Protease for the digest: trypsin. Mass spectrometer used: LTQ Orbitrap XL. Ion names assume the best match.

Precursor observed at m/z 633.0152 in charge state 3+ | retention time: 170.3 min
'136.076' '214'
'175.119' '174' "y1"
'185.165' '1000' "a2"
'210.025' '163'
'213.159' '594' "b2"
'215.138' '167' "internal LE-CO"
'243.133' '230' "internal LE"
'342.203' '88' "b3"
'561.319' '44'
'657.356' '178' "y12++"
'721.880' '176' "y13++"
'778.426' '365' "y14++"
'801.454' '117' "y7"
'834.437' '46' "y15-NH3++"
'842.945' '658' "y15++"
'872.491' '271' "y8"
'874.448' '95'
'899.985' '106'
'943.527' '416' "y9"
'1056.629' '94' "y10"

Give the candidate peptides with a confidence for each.
1) VLELEEQLAAAKDQALR [99%]

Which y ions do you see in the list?
y1, y7, y8, y9, y10, y12, y13, y14 and y15.

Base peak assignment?
m/z 185.165 is identified as a2, representing the first 2 residues (VL), charge 1+, minus CO.